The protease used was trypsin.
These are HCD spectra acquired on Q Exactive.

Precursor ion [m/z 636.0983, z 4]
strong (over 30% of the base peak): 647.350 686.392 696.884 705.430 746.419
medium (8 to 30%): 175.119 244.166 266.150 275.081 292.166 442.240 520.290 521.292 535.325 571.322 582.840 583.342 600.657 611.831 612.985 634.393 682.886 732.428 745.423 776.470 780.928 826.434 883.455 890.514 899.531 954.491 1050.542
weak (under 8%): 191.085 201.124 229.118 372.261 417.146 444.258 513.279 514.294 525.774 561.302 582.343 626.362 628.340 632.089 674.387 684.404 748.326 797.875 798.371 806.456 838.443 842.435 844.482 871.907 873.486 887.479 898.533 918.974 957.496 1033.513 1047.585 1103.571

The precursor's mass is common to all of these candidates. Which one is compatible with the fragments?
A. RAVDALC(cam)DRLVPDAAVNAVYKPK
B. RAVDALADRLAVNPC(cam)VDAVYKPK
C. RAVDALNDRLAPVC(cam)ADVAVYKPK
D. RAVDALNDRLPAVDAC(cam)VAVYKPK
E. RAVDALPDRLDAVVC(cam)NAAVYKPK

E, i.e. RAVDALPDRLDAVVC(cam)NAAVYKPK. Counting the matched b and y ions gives 12 for A, 11 for B, 11 for C, 11 for D and 22 for E.

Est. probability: 99%
Fragment annotation:
201.124 int LD-CO
229.118 int LD
244.166 y_2
275.081 int C(cam)N
292.166 int YK
372.261 y_3
442.240 b_4
513.279 b_5
525.774 y_9²⁺
535.325 y_4
611.831 b_11²⁺
612.985 b_17³⁺
626.362 b_6
634.393 y_5
647.350 b_12²⁺
696.884 b_13²⁺
705.430 y_6
746.419 b_14²⁺
776.470 y_7
826.434 b_15²⁺
838.443 b_8
873.486 y_8-NH3
883.455 b_16²⁺
890.514 y_8
918.974 b_17²⁺
954.491 b_18²⁺
1033.513 y_9-NH3
1050.542 y_9